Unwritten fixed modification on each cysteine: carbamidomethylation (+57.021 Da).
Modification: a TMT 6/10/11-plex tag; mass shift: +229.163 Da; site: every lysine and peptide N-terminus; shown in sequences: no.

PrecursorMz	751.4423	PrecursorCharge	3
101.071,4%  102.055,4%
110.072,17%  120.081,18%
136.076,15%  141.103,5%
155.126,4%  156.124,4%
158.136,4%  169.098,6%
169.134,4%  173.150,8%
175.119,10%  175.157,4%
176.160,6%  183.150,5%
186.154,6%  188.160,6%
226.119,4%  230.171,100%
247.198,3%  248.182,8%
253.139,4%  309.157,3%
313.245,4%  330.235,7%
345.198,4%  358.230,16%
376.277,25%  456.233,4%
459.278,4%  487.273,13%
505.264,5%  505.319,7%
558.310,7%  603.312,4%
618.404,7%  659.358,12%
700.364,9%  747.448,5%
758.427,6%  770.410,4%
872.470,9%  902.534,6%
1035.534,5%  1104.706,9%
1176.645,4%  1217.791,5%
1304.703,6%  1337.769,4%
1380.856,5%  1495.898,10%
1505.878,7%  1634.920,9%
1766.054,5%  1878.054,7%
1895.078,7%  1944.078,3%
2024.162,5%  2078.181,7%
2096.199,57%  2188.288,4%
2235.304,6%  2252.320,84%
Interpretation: QEATVNYLKELEK
Match probability: 0.99
PTMs: only the fixed ones | Formula: C93[13C]12H173N20[15N]3O30 | Theoretical neutral mass: 2251.3032 Da | Precursor mass error: +0.8 ppm | Matched intensity: 59% | Cleavages seen: 12 of 12 | Protein: Tetratricopeptide repeat protein 17 (TTC17, Q96AE7) | Position in protein: 72-84 | Organism: Homo sapiens | Precursor neutral mass: 2251.305 Da | Residues whose order the peaks leave open: none
Peak labels: 101.071: Q immonium; 102.055: E immonium; 136.076: Y immonium; 230.171: intact tag; 330.235: a1; 358.230: b1; 376.277: y1; 459.278: a2; 487.273: b2; 505.319: y2; 558.310: b3; 618.404: y3; 659.358: b4; 747.448: y4; 758.427: b5; 872.470: b6; 1035.534: b7; 1104.706: y5; 1217.791: y6; 1380.856: y7; 1505.878: b9; 1634.920: b10; 1766.054: y11; 1878.054: y12-NH3; 1895.078: y12; 2252.320: parent

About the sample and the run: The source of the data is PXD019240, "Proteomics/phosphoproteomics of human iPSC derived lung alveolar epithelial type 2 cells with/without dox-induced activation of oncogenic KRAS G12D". The material is from Homo sapiens. Sample conditions: strain: iPSC line with NKX2-1 GFP and SFTPC tdTomato reporters; material: iPSC-derived alveolar epithelial type 2 cells; genotype: doxycycline-inducible KRAS G12D in AAVS1; extract: whole proteome; tmt mix: doxycycline vs vehicle. Digestion enzyme: trypsin. Instrument | Q Exactive HF-X. Fragment m/z values are singly charged equivalents where a charge could be assigned, and as recorded otherwise.